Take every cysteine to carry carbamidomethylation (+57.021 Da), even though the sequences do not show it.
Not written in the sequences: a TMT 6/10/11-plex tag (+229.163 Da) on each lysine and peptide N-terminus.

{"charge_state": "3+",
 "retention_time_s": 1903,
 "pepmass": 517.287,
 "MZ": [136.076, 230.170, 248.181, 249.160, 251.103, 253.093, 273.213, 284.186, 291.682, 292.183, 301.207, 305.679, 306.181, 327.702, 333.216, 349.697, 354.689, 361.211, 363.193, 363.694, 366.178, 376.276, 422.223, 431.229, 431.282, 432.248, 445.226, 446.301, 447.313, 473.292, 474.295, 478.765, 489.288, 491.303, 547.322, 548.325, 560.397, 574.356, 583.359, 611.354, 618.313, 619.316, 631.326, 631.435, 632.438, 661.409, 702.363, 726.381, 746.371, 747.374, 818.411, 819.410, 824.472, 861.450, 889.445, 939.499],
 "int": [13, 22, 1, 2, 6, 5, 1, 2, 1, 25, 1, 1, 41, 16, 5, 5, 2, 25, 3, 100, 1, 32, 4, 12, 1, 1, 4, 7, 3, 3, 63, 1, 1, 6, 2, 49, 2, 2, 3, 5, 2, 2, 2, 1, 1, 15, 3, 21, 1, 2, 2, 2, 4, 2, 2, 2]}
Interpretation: MLHDYIGDK
Match confidence: secure, 99%
PTMs: only the fixed ones; Bond coverage: 8 of 8; Source protein: Aminopeptidase (Npepps, F1M9V7); Stretches of unproven order: none
Fragment ions:
* 363.694 = b4++
* 474.295 = b2
* 548.325 = y3
* 306.181 = b3++
* 376.276 = y1
* 361.211 = b1
* 230.170 = cleaved tag
* 726.381 = b4
* 661.409 = y4
* 136.076 = imm. Y
* 446.301 = a2
* 491.303 = y2
* 253.093 = internal HD
* 611.354 = b3
* 333.216 = a1
* 824.472 = y5
* 445.226 = b5++
* 583.359 = a3
* 473.292 = y2-H2O
* 939.499 = y6
* 354.689 = b4-H2O++
* 889.445 = b5
* 861.450 = a5
* 366.178 = internal LHD

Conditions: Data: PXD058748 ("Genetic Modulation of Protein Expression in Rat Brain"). The sample is from Rattus norvegicus. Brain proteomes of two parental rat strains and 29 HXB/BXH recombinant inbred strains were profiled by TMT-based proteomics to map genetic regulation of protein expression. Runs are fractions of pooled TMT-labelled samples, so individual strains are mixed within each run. Recorded for this sample: material: whole brain. Digested with trypsin. Instrument and fragmentation method: Orbitrap Fusion, HCD.